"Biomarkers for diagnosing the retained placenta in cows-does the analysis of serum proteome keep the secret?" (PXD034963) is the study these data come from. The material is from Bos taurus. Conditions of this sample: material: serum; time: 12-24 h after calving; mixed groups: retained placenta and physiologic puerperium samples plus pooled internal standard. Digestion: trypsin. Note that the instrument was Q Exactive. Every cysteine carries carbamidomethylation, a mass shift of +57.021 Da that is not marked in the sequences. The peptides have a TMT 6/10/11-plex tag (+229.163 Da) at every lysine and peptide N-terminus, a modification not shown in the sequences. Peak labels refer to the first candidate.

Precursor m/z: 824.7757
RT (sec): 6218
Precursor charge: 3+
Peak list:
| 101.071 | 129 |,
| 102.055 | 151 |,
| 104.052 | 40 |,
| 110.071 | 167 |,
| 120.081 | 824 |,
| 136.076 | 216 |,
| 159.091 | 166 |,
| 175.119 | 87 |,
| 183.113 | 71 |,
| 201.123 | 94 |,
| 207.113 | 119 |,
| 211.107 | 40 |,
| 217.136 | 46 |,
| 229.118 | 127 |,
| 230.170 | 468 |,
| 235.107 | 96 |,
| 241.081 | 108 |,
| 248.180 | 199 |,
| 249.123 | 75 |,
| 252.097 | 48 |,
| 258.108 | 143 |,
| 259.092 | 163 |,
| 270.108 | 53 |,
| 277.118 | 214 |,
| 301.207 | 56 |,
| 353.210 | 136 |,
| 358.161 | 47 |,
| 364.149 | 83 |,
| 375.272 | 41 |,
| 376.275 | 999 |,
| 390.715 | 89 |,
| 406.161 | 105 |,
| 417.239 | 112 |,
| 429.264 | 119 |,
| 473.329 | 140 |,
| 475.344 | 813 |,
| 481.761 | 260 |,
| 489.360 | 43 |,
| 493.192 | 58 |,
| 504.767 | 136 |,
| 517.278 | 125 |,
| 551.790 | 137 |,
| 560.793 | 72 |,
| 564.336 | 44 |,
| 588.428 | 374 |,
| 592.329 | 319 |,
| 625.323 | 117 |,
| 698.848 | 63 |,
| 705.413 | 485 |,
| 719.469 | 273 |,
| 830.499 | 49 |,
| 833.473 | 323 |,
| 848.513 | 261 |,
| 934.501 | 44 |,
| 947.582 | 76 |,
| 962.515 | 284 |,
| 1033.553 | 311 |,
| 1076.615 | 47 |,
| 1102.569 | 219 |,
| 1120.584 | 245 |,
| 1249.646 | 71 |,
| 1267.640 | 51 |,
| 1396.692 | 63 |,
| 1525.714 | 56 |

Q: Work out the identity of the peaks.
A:
ion	m/z
y1 +K	376.275
y2 +V	475.344
y3 +L	588.428
y4 +M	719.469
y5 +E	848.513
y6 +V	947.582
y7 +E	1076.615
b1 +A	301.207
b2 +Q	429.264
b3 +Y	592.329
b4 +I	705.413
b5 +Q	833.473
b6 +E	962.515
b7 +A	1033.553
b8 +S	1120.584
b9 +F	1267.640
b10 +E	1396.692
y5-H2O	830.499
b8-H2O	1102.569
b9-H2O	1249.646
a3	564.336
int(EV-CO)	201.123
int(SF-CO)	207.113
int(EV-H2O)	211.107
int(EV)	229.118
int(SF)	235.107
int(EE-H2O)	241.081
int(FE-CO)	249.123
int(QE)	258.108
int(EE)	259.092
int(FE)	277.118
int(EEV)	358.161
int(SFE)	364.149
int(FEE)	406.161
int(SFEE)	493.192
imm(Q)	101.071
imm(E)	102.055
imm(M)	104.052
imm(F)	120.081
imm(Y)	136.076
whole tag	230.170

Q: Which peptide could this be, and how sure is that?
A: AQYIQEASFEEVEMLVK, probability 99%

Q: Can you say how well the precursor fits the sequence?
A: With a calculated m/z of 824.7747, the error comes to +1.2 ppm.

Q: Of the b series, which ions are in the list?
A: b1, b2, b3, b4, b5, b6, b7, b8, b9 and b10.

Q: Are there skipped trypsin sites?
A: No missed cleavages.